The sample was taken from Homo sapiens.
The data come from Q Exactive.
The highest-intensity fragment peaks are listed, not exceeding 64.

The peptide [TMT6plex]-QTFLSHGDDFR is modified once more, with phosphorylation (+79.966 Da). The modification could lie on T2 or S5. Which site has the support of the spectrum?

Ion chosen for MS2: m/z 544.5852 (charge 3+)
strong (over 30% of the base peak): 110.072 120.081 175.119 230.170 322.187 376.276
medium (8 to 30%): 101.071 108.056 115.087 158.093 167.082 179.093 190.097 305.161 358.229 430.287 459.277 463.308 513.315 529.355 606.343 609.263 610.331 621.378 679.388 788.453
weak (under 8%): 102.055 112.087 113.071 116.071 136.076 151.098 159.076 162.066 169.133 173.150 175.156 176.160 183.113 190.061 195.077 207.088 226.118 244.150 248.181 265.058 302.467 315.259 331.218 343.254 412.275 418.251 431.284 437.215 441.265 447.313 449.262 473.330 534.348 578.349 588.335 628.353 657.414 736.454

Ion evidence (b2 at 459.277 and b3 at 606.343) fits S5, not T2. The location is S5: [TMT6plex]-QTFLS[Phospho]HGDDFR.

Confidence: 99%
Fragment ions: Q immonium (101.071), H immonium (110.072), R-NH3 immonium (112.087), F immonium (120.081), y1-NH3 (158.093), y1 (175.119), tag ion (230.170), y2-NH3 (305.161), y2 (322.187), b1 (358.229), a2 (431.284), y3 (437.215), b2-H2O (441.265), b2 (459.277), a3 (578.349), b3-H2O (588.335), b3 (606.343), y5 (609.263), b5-H3PO4 (788.453)